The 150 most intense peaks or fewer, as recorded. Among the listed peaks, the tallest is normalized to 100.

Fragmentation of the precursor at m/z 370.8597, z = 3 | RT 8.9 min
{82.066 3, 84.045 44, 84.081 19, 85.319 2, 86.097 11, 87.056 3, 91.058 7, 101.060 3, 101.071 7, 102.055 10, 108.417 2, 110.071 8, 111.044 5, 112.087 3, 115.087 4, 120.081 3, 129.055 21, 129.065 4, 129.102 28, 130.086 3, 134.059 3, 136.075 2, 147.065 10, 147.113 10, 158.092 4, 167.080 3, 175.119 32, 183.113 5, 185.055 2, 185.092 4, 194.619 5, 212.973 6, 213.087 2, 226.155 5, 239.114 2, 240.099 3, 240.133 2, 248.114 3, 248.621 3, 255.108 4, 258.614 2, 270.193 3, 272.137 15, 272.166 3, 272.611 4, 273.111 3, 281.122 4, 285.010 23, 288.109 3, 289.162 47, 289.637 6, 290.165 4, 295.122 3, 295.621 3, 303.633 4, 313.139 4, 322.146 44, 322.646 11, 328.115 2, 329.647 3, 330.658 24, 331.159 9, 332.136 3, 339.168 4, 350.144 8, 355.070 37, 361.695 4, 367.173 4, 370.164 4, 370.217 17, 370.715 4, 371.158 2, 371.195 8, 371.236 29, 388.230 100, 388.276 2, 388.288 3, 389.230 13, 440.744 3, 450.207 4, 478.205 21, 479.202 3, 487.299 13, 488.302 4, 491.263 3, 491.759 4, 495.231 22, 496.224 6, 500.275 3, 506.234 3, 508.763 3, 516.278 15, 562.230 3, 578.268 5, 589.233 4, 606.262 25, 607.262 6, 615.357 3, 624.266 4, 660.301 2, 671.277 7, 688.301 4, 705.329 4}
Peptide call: ETHQQVVNR, 99%
Modified residues: none; Intensity explained: 47%; Protein match: Na(+)/H(+) exchange regulatory cofactor NHE-RF1 (NHERF1, Q3SZK8); Residues: 70-78; Measured neutral mass: 1109.557 Da; Residues the ladder does not order: H3-Q4
Peaks accounted for:
388.230	y3
289.162	y2
84.045	imm E-H2O
175.119	y1
606.262	b5-H2O
495.231	int. THQQ
478.205	b4-H2O
370.217	y3-H2O
272.137	y2-NH3
487.299	y4
389.230	y3 13C
102.055	a1
350.144	b3-H2O
110.071	imm H
101.071	imm Q
607.262	b5-H2O 13C
194.619	y3++
367.173	int. THQ
290.165	y2 13C
488.302	y4 13C
303.633	b5-H2O++
158.092	y1-NH3
705.329	b6-H2O
491.263	y8++
440.744	y7++
615.357	y5
87.056	imm N
112.087	imm R-NH3
240.099	b4-NH3++
213.087	b2-H2O

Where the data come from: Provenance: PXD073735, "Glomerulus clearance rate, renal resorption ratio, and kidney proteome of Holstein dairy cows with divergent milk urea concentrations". Material from Bos taurus was analysed. Experimental condition: strain: German Holstein; material: kidney cortex and medulla; medium: total mixed ration, 15% crude protein. The proteins underwent trypsin digestion. The measurements were made on Q Exactive HF.